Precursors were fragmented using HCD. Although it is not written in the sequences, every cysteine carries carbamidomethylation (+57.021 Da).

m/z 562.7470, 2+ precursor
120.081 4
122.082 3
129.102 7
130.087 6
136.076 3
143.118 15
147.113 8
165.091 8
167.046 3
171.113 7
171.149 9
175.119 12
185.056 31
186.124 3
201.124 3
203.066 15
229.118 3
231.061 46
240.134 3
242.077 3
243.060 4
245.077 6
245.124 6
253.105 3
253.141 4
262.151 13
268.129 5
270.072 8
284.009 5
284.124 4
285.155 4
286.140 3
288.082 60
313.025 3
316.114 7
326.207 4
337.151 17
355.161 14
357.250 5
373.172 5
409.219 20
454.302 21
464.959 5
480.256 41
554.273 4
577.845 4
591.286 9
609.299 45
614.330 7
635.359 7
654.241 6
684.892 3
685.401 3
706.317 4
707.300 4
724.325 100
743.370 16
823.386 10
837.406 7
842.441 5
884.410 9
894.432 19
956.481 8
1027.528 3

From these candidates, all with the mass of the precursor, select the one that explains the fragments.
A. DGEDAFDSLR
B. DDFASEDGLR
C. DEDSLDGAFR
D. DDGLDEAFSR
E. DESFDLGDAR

Answer: D, DDGLDEAFSR.

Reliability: secure
Fragment annotation:
* 175.119 = y_1
* 262.151 = y_2
* 409.219 = y_3
* 480.256 = y_4
* 609.299 = y_5
* 724.325 = y_6
* 837.406 = y_7
* 894.432 = y_8
* 231.061 = b_2
* 288.082 = b_3
* 245.124 = y_2-NH3
* 591.286 = y_5-H2O
* 706.317 = y_6-H2O
* 707.300 = y_6-NH3
* 270.072 = b_3-H2O
* 203.066 = a_2
* 143.118 = int(GL-CO)
* 171.113 = int(GL)
* 201.124 = int(LD-CO)
* 229.118 = int(LD)
* 245.077 = int(DE)
* 286.140 = int(DGL)
* 316.114 = int(DEA)
* 120.081 = immonium F